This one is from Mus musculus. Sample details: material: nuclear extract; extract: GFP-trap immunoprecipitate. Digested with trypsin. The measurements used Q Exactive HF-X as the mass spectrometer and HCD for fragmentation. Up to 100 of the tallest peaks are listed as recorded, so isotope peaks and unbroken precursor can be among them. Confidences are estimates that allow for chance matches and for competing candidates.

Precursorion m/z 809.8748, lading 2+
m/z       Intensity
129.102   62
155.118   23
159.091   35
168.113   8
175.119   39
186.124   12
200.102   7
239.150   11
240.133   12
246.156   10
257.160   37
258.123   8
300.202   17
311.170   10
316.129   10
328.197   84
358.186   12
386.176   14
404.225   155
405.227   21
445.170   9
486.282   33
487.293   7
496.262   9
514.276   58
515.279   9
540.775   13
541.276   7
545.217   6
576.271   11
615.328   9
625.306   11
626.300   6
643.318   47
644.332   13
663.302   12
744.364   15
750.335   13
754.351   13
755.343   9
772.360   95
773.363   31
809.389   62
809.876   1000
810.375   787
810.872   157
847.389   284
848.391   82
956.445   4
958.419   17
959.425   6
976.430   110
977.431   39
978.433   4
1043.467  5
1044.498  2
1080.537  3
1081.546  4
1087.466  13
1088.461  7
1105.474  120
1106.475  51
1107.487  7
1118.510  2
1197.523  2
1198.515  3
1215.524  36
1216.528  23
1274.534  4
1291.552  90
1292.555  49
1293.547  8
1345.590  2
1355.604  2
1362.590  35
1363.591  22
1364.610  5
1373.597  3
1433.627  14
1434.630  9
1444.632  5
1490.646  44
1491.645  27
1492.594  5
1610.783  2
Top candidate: KGAAWEEPSSGN[Deamidated]GTAR - 99%
Modified residues: deamidation on N12; Chemical formula: C67H103N21O26; Mass error: -2.0 ppm; Bond coverage: 13 of 15; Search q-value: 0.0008; Protein match: Protein RCC2 (Rcc2, Q8BK67); Measured neutral mass: 1617.735 Da
Annotated peaks: 809.876 precursor++; 810.375 precursor++ isotope; 847.389 y9; 810.872 precursor++ 2nd isotope; 404.225 y4; 1105.474 y11; 976.430 y10; 772.360 b7; 1291.552 y12; 328.197 b4; 848.391 y9 isotope; 514.276 b5; 1106.475 y11 isotope; 1292.555 y12 isotope; 643.318 b6; 1490.646 y15; 175.119 y1; 977.431 y10 isotope; 257.160 b3; 1215.524 b12; 159.091 imm. W; 1362.590 y13; 486.282 a5; 773.363 b7 isotope; 1491.645 y15 isotope; 1216.528 b12 isotope; 1363.591 y13 isotope; 405.227 y4 isotope; 958.419 y10-H2O; 300.202 a4; 744.364 a7; 1433.627 y14; 750.335 y8; 1087.466 y11-H2O; 754.351 b7-H2O; 240.133 b3-NH3; 186.124 b2; 663.302 y7; 576.271 y6; 625.306 b6-H2O; 239.150 b3-H2O; 311.170 b4-NH3; 246.156 y2; 316.129 internal WE; 1434.630 y14 isotope; 515.279 b5 isotope; 615.328 a6; 445.170 internal WEE; 496.262 b5-H2O; 1293.547 y12 2nd isotope; 258.123 internal AW; 168.113 b2-H2O; 200.102 internal GAA; 1088.461 y11-H2O isotope; 1107.487 y11 2nd isotope; 959.425 y10-H2O isotope; 1444.632 b15; 978.433 y10 2nd isotope; 956.445 b9; 1274.534 y12-NH3; 1373.597 b14; 1197.523 b12-H2O; 1345.590 a14